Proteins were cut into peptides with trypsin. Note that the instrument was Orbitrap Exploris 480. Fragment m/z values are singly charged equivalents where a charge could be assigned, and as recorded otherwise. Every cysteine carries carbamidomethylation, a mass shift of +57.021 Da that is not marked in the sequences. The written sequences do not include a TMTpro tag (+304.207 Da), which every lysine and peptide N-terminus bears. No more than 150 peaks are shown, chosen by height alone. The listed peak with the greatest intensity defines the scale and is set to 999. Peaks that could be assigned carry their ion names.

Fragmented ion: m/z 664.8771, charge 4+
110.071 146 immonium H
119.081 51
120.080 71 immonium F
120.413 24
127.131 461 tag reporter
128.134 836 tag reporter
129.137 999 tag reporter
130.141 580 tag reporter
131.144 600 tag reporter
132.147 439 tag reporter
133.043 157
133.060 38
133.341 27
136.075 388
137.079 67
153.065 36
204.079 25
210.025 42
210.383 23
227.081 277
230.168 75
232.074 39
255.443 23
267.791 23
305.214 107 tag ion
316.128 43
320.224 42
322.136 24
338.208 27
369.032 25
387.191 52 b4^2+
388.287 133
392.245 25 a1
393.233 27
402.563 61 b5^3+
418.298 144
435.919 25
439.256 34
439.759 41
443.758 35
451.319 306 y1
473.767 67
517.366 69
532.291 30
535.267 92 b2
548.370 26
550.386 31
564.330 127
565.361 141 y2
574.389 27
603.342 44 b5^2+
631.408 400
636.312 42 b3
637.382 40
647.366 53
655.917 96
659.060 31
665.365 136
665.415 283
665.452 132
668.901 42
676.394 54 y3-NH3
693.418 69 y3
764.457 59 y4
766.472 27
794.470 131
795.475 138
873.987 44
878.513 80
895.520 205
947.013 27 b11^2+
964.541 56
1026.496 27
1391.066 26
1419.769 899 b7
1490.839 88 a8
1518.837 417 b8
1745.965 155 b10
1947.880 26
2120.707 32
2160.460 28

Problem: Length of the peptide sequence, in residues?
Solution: 15 residues.

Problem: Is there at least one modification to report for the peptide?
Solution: No modifications to list.

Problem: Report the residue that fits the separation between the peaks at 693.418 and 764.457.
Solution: Gap: 71.039 | Match: alanine (A) | Residue mass: 71.037

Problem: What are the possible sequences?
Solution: DDTHKVDVINFAQNK (99%)

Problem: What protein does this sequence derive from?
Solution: Protein transport protein sec16 (Sec16a, A0A8I5ZTA3), residues 1507 to 1521 (other genes whose proteins hold it: 1).